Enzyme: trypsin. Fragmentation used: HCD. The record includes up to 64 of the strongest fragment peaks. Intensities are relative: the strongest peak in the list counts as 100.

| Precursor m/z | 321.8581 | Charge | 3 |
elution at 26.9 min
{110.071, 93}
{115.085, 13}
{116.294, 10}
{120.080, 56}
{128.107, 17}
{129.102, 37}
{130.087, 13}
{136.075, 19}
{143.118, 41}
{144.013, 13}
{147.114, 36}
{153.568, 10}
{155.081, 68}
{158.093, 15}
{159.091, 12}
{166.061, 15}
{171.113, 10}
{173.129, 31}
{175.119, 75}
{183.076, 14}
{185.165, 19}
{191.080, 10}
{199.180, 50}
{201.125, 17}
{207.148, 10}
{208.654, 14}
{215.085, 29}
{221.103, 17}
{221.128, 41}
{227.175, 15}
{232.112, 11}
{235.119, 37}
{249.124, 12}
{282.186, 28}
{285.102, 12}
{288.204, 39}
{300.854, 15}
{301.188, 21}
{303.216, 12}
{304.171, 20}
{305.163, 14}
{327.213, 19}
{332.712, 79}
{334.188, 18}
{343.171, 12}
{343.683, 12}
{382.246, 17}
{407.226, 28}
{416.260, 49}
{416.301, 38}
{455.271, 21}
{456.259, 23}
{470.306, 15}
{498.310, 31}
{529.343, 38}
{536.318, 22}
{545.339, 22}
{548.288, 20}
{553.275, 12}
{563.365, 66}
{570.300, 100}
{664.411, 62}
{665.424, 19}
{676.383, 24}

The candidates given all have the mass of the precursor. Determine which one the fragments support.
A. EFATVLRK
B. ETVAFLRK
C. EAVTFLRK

C
The b and y ions that match come to 4 for A, 6 for B and 9 for C.

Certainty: 99%
Interpreted peaks: 120.080 [Imm-F] | 129.102 [y1-H2O] | 130.087 [y1-NH3] | 147.114 [y1] | 183.076 [b2-H2O] | 208.654 [y3++] | 282.186 [y4++] | 303.216 [y2] | 332.712 [y5++] | 382.246 [y6++] | 416.301 [y3] | 563.365 [y4] | 664.411 [y5]